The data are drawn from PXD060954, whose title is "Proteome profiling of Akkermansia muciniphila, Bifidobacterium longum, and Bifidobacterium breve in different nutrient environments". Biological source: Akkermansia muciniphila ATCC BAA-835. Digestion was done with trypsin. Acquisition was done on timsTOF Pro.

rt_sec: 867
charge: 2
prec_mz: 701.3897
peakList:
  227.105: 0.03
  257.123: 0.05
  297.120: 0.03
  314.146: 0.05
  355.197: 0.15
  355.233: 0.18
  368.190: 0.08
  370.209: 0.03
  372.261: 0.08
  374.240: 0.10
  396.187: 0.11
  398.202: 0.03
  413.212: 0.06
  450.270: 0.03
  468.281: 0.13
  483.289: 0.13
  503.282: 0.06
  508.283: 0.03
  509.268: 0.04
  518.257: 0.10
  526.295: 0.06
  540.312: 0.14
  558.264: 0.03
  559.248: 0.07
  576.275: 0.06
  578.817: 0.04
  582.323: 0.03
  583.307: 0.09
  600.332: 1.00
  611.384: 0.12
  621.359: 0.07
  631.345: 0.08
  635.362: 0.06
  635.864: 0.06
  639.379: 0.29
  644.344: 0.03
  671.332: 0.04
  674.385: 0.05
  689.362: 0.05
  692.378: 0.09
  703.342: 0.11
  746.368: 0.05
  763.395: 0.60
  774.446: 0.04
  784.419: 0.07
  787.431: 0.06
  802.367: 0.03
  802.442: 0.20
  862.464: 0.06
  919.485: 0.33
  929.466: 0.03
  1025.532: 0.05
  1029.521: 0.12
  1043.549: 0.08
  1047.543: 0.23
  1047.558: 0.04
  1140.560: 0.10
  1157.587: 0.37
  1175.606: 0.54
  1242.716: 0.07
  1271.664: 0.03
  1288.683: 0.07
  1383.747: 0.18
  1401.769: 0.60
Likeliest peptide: LIQQGVYPEKLN, confident, 99%
PTMs: none; Calculated monoisotopic mass: 1400.7664 Da; Intensity explained: 76%; Bonds covered: 11 of 11; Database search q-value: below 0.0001; Organism: Akkermansia muciniphila; Observed mass: 1400.765 Da; Residues whose order the peaks leave open: none
Assigned peaks:
- y5, 600.332
- y6, 763.395
- prec, 1401.769
- y10, 1175.606
- y10-H2O, 1157.587
- y8, 919.485
- b6, 639.379
- y9, 1047.543
- b7, 802.442
- b3, 355.233
- int. PEK, 355.197
- b5, 540.312
- int. PEKL, 468.281
- b4, 483.289
- a6, 611.384
- y3, 374.240
- int. YPEK, 518.257
- y5-NH3, 583.307
- prec-H2O++, 692.378
- y11, 1288.683
- y4, 503.282
- int. QQGV, 413.212
- y7, 862.464
- b11++ isotope, 635.864
- b11++, 635.362
- y6-NH3, 746.368
- int. QQ, 257.123
- int. QQG, 314.146
- a7, 774.446
- b10++, 578.817
- int. IQQ, 370.209
- y11-NH3, 1271.664
- y5-H2O, 582.323